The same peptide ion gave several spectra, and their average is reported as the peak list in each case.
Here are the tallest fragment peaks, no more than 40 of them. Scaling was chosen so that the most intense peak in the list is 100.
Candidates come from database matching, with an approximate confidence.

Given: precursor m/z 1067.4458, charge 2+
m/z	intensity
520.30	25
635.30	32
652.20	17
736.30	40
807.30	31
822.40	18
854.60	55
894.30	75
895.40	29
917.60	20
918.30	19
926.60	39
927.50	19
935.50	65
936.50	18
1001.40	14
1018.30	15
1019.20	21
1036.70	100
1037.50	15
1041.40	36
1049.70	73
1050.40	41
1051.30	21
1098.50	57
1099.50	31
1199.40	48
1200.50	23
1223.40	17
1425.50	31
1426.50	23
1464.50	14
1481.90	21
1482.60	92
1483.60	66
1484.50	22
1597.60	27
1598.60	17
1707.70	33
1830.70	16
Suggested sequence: TYGNTDGPETGFSATDTDER
Confidence in the match: 0.99
Intensity explained: 63%; Bonds covered: 12 of 19; From protein: Cyclin-dependent kinase 12 (Cdk12, Q3MJK5); Residues: 1333-1352; Protein's organism: Rattus norvegicus
Ions assigned: 1482.60 = y14, 894.30 = y8, 1483.60 = y14 iso1, 935.50 = b9 or y18^2, 1098.50 = y10, 1199.40 = y11, 736.30 = y6, 1041.40 = y9, 635.30 = y5, 807.30 = y7, 1425.50 = y13, 1099.50 = y10 iso1, 895.40 = y8 iso1, 1597.60 = y15, 520.30 = y4, 1200.50 = y11 iso1, 1426.50 = y13 iso1, 1019.20 = b10-17, 918.30 = b9-17, 1598.60 = y15 iso1, 652.20 = b6, 1223.40 = b12-17, 1830.70 = b18, 1018.30 = b10-18, 1464.50 = y14-18

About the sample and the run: The biological source of the sample is Rattus norvegicus. Precursors were fragmented using CID. Expect fragment mass errors of up to 0.5 m/z.